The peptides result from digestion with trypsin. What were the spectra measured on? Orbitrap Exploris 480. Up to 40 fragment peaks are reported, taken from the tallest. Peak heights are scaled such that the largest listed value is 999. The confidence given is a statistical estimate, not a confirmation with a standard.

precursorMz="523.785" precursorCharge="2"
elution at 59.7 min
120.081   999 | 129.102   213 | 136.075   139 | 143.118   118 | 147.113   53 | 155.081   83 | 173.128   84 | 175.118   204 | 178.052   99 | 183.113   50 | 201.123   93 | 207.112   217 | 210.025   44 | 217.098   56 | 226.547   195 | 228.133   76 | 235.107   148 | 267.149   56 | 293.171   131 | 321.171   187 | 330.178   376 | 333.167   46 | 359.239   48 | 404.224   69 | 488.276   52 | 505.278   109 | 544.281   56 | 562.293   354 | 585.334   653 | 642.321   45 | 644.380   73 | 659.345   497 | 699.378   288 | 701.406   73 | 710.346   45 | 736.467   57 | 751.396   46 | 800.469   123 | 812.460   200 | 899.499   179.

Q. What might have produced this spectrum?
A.
  FSLNPELAR 0.99

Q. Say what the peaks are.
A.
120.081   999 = imm F | 129.102   213 = n/a | 136.075   139 = n/a | 143.118   118 = n/a | 147.113   53 = n/a | 155.081   83 = n/a | 173.128   84 = internal-SL-CO | 175.118   204 = y1 | 178.052   99 = n/a | 183.113   50 = internal-SL-H2O | 201.123   93 = internal-SL | 207.112   217 = a2 | 210.025   44 = n/a | 217.098   56 = b2-H2O | 226.547   195 = n/a | 228.133   76 = internal-LN | 235.107   148 = b2 | 267.149   56 = n/a | 293.171   131 = y5(2+) | 321.171   187 = n/a | 330.178   376 = b3-H2O | 333.167   46 = n/a | 359.239   48 = y3 | 404.224   69 = n/a | 488.276   52 = y4 | 505.278   109 = n/a | 544.281   56 = n/a | 562.293   354 = n/a | 585.334   653 = y5 | 642.321   45 = n/a | 644.380   73 = n/a | 659.345   497 = n/a | 699.378   288 = y6 | 701.406   73 = n/a | 710.346   45 = n/a | 736.467   57 = n/a | 751.396   46 = n/a | 800.469   123 = n/a | 812.460   200 = y7 | 899.499   179 = y8.

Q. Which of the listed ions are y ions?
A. y1, y3, y4, y5, y6, y7 and y8.